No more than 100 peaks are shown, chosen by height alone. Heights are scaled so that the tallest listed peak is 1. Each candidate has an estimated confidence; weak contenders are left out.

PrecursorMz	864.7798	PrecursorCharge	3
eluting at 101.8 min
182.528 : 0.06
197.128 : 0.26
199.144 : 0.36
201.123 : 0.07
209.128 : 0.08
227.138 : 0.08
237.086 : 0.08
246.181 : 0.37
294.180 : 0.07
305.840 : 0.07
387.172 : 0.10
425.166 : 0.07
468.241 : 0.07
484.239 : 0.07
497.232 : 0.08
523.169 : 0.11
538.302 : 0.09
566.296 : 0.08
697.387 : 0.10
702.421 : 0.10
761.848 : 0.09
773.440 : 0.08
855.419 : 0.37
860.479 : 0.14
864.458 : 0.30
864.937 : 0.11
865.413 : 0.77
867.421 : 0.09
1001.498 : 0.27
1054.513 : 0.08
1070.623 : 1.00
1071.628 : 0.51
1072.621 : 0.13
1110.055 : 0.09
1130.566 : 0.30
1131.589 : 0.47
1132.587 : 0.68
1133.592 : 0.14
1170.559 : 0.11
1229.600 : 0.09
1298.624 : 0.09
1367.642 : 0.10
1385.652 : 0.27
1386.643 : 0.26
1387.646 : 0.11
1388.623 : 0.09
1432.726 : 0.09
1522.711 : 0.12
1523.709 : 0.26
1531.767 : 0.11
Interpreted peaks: 1070.623 -> y(10)+ | 1071.628 -> y(10)+ isotope | 246.181 -> y(2)+ | 199.144 -> a(2)+ | 1385.652 -> b(12)+ | 1386.643 -> b(12)+ isotope | 860.479 -> y(8)+ | 1072.621 -> y(10)+ 2nd isotope | 1522.711 -> b(13)+ | 1170.559 -> b(10)+ | 1387.646 -> b(12)+ 2nd isotope | 702.421 -> y(6)+ | 1367.642 -> b(12)-H2O+ | 387.172 -> b(3)+ | 1298.624 -> b(11)+ | 761.848 -> b(13)++ | 1110.055 -> b(20)++ | 227.138 -> b(2)+ | 209.128 -> b(2)-H2O+ | 773.440 -> y(7)+ | 201.123 -> internal LS
Shortlist:
- (+42.01)-ALC(+57.02)AEADRLQQSHPLSASQIQVK (moderate)
Precursor neutral mass: 2591.318 Da

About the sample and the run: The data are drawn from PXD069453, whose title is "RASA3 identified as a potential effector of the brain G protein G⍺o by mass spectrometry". The sample was taken from Mus musculus. The proteins were cleaved with trypsin. What were the spectra measured on? Q Exactive Plus.